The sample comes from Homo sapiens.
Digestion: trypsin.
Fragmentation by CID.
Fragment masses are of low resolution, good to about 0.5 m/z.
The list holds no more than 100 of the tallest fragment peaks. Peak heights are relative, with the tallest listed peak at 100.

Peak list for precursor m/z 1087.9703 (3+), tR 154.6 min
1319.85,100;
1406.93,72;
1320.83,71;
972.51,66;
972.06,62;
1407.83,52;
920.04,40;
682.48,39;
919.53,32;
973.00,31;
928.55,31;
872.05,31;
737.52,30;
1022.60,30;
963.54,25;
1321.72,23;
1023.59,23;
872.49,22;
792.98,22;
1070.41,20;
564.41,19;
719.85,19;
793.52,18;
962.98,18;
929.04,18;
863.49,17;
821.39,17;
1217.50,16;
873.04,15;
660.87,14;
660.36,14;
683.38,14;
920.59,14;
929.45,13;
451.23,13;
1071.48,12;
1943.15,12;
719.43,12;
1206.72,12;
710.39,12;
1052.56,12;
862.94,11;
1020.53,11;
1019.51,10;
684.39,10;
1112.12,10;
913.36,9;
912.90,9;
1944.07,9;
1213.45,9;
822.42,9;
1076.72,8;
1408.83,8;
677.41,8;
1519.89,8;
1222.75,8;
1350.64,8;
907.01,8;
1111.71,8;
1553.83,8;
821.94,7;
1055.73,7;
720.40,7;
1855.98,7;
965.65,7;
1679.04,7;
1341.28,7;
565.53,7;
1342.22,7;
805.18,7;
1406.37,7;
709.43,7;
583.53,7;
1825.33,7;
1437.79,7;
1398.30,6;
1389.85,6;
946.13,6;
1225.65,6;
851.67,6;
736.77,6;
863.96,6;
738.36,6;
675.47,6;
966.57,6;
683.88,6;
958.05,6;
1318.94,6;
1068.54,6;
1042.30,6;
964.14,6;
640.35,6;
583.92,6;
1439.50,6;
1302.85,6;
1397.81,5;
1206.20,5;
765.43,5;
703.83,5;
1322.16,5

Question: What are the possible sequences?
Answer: (tmtpro)-K(tmtpro)PAFNLSAFGTLSPSLGNSSILK(tmtpro) (0.99)

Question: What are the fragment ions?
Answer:
451.23	y1
564.41	y2
677.41	y3
851.67	y5
965.65	y6
1022.60	y7
1222.75	y9
1319.85	y10
660.87	y10++
703.83	y11++
1519.89	y12
913.36	y15++
737.52	b1
1052.56	b4
583.92	b5++
640.35	b6++
683.88	b7++
1437.79	b8
719.43	b8++
792.98	b9++
821.39	b10++
872.05	b11++
1855.98	b12
928.55	b12++
1943.15	b13
972.51	b13++
1020.53	b14++
1406.37	b22++
1302.85	y10-NH3
919.53	b12-H2O++
962.98	b13-H2O++
1111.71	b16-H2O++
709.43	a1
863.49	b11-NH3++ or b11-H2O++
565.53	y2 isotope
738.36	b1 isotope
1023.59	y7 isotope
1320.83	y10 isotope
1944.07	b13 isotope

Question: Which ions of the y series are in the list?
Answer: y1, y2, y3, y5, y6, y7, y9, y10, y11, y12 and y15.